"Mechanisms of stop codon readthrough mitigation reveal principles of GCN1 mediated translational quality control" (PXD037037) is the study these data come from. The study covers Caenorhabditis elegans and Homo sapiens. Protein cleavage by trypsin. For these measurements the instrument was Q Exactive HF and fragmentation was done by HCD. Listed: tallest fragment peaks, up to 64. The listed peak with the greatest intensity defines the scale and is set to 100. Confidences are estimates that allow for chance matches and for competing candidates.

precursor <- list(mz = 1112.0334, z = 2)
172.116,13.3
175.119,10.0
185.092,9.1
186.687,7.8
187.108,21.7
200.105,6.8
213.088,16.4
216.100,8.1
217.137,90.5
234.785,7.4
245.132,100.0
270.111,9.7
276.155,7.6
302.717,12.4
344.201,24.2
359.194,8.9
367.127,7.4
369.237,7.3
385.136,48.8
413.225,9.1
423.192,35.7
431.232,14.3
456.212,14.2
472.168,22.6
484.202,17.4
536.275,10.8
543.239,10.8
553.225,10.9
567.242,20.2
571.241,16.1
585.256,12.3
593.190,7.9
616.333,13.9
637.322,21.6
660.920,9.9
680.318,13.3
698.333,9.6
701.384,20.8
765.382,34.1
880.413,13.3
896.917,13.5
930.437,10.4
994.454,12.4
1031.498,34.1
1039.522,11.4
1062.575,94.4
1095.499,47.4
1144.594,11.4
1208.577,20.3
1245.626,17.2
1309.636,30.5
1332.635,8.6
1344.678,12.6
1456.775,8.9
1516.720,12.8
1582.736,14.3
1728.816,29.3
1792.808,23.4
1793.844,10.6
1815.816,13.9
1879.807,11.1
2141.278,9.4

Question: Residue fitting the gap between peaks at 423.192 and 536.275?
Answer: The peaks are 113.083 apart, matching leucine or isoleucine (L/I) with residue mass 113.084.

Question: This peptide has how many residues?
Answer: It has 21 residues.

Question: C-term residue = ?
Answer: K (lysine).

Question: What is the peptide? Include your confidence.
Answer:
1. MLVSPDGDVTITNDGATIM(+15.99)EK, secure

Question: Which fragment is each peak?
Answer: SP internal = 185.09, VS internal = 187.11, PD internal = 213.09, TN internal = 216.10, a2 = 217.14, b2 = 245.13, PDG internal = 270.11, y2 = 276.16, b3 = 344.20, y3-CH4SO = 359.19, PDGD internal = 385.14, b4-H2O = 413.23, y3 = 423.19, b4 = 431.23, PDGDV internal = 484.20, y4 = 536.28, PDGDVT internal = 585.26, y5 = 637.32, y7-CH4SO = 701.38, y7 = 765.38, y8 = 880.41, y17 2+ = 896.92, y9 = 994.45, y10-CH4SO = 1031.50, y10 = 1095.50, y11 = 1208.58, y12-CH4SO = 1245.63, y12 = 1309.64, y17 = 1792.81